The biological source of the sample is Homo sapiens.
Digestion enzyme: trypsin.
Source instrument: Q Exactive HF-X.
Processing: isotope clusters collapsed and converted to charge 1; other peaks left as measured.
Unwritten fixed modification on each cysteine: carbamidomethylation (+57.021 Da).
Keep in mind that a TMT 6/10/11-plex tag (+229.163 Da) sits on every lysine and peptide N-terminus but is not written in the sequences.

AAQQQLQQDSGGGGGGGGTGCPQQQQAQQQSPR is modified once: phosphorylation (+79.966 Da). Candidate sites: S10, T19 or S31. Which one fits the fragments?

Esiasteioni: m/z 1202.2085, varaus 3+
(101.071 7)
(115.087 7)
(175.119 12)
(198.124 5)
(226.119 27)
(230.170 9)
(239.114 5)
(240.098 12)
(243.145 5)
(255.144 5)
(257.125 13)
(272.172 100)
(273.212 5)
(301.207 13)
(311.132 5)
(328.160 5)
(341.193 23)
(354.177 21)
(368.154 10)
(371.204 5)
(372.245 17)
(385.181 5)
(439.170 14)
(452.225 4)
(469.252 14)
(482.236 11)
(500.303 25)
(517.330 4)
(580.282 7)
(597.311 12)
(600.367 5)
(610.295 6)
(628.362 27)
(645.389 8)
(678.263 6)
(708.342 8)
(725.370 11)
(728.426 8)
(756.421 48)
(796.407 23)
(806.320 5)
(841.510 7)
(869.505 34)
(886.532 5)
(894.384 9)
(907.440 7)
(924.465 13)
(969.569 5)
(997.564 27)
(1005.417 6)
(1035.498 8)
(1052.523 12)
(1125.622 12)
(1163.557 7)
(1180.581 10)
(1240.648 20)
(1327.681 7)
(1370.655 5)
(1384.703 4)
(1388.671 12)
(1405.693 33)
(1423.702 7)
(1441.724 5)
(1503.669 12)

The position is S31, as in AAQQQLQQDSGGGGGGGGTGCPQQQQAQQQS(ph)PR. S31 accounts for y3+ at 439.170, y7+ at 894.384 and y12+ at 1503.669, which T19 cannot do. S31 accounts for y3+ at 439.170, y7+ at 894.384 and b10+ at 1327.681, which S10 cannot do.

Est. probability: 99%
Peak annotations: 272.172 y2+; 756.421 b5+; 869.505 b6+; 1405.693 y12-H3PO4+; 997.564 b7+; 628.362 b4+; 226.119 PQ internal; 500.303 b3+; 796.407 y7-H3PO4+; 341.193 y3-H3PO4+; 354.177 PQQ internal; 1240.648 b9+; 372.245 b2+; 439.170 y3+; 469.252 y4-H3PO4+; 924.465 y8-H3PO4+; 257.125 QQ internal; 301.207 b1+; 1125.622 b8+; 1052.523 y9-H3PO4+; 597.311 y5-H3PO4+; 175.119 y1+; 1503.669 y12+; 482.236 PQQQ internal; 725.370 y6-H3PO4+; 1180.581 y10-H3PO4+; 894.384 y7+; 230.170 intact tag; 728.426 a5+; 1327.681 b10+; 1423.702 b12-H2O+; 101.071 immonium Q; 841.510 a6+; 678.263 y5-NH3+; 610.295 PQQQQ internal; 1005.417 y8-NH3+; 198.124 PQ-CO internal; 600.367 a4+; 806.320 y6-NH3+; 1441.724 b12+; 273.212 a1+; 969.569 a7+; 255.144 y2-NH3+; 385.181 QQQ internal; 328.160 AQQ internal; 1384.703 b11+